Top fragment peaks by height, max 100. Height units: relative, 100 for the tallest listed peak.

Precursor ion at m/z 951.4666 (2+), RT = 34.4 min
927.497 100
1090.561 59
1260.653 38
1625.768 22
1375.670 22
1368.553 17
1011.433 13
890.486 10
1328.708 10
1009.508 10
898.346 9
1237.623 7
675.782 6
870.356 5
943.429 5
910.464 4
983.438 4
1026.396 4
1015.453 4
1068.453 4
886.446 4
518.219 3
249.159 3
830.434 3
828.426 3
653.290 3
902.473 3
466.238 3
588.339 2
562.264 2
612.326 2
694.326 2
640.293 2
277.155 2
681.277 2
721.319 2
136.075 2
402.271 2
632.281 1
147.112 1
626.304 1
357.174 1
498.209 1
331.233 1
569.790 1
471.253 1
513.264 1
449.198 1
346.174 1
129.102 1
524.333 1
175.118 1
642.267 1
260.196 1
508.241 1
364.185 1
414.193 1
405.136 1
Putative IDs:
* LYSYN(+0.98)GLYPNQSNVLR: near certain
Molecular formula: C86H128N22O27; Error: -7.0 ppm; Explained intensity: 63%; From protein: Eukaryotic translation initiation factor 3 subunit L (PPAR00522_LOCUS1055, A0A7S0Y9T6)
Labelled peaks: y1 +R 175.118 | y5 588.339 | y7 +NQ 830.434 | y8 +P 927.497 | y9 +Y 1090.561 | y11 +GL 1260.653 | y12 +N(+0.98) 1375.670 | y14 +SY 1625.768 | b2 +LY 277.155 | b3 +S 364.185 | b5 +YN(+0.98) 642.267 | y8-NH3 910.464 | b3-H2O 346.174 | b6-H2O 681.277 | a2 249.159 | internal-YN(+0.98)GL 449.198 | internal-PNQSNV 640.293 | Imm-Y 136.075

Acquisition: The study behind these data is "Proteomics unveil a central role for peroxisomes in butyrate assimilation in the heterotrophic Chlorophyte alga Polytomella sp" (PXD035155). The sample material stems from Polytomella sp. SAG 198.80. Recorded for this sample: strain: SAG 198.80; material: cells; medium: HBP medium with butyrate (1 gC/L); time: exponential growth phase. Peptides were generated by digestion with trypsin. The data come from Q Exactive HF.